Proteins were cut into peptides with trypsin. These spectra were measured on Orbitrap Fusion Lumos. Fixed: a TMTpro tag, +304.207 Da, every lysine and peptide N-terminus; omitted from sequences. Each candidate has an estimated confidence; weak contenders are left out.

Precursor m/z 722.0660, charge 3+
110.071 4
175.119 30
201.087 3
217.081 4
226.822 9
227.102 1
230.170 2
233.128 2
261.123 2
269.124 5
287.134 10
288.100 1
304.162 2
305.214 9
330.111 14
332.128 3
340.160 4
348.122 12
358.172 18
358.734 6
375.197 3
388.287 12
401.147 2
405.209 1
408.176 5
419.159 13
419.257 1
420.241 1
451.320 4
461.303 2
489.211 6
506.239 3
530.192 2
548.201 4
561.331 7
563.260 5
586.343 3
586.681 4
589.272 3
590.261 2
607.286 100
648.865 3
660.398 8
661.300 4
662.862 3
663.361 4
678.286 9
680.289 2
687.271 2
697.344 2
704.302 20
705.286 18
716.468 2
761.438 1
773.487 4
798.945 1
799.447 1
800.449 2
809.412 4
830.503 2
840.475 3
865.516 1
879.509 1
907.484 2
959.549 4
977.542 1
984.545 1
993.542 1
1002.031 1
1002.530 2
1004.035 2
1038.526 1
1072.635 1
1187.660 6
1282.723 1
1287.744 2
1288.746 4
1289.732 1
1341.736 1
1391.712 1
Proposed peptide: AGQVLGELDHKPYE
Posterior probability: 90%
Calculated mass: 2163.1821 Da; Precursor error: -2.7 ppm; Intensity explained: 13%; Bond coverage: 9 of 13; Neutral mass: 2163.176 Da; Order not fixed by the main ion series: A1-Q3, P12-E14
Assigned peaks: 110.071: imm H, 305.214: tag ion, 408.176: y3, 561.331: b3, 660.398: b4, 662.862: b10²⁺, 663.361: b10²⁺ M+1, 773.487: b5, 830.503: b6, 840.475: y4, 959.549: b7, 977.542: y5, 1072.635: b8, 1187.660: b9, 1391.712: y9